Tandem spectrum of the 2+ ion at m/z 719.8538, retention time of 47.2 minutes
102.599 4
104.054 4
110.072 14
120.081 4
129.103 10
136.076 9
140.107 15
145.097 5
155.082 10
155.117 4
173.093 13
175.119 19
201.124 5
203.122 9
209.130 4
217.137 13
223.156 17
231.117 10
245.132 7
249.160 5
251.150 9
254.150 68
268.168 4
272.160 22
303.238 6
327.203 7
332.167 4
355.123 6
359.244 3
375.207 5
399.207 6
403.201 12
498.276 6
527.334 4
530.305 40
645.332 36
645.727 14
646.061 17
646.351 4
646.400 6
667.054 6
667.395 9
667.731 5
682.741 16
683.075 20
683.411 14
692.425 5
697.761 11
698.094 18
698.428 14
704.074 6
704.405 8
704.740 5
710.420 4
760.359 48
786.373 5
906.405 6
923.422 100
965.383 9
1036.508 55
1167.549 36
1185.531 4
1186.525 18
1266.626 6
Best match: ATVMLYDDGNK(prop)R
Assignment confidence: 90%
Modifications: propionylation on K11 | Elemental formula: C61H99N17O21S | Error: +0.6 ppm | Bonds covered: 9 of 11 | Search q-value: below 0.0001 | Protein: Vasodilator-stimulated phosphoprotein (VASP, P50552) | Location: 11-22 | Species: Homo sapiens | Measured neutral mass: 1437.693 Da
Assignments: 104.054 [immonium M], 136.076 [immonium Y], 145.097 [a2], 155.082 [b2-H2O], 173.093 [b2], 175.119 [y1], 201.124 [internal TV], 203.122 [internal VM-CO], 217.137 [internal ML-CO], 231.117 [internal VM], 245.132 [internal ML], 254.150 [b3-H2O], 272.160 [b3], 332.167 [internal TVM], 359.244 [y2], 375.207 [a4], 403.201 [b4], 498.276 [b5-H2O], 530.305 [y4], 645.332 [y5], 760.359 [y6], 906.405 [y7-NH3], 923.422 [y7], 1036.508 [y8], 1167.549 [y9], 1266.626 [y10]

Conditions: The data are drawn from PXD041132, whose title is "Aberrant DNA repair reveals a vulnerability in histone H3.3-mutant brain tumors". The biological material was derived from Homo sapiens. Sample conditions: strain: U2OS; material: cells (histone gel bands from total extract). Digestion was done with trypsin. Fragmentation by HCD; spectra measured on Q Exactive HF.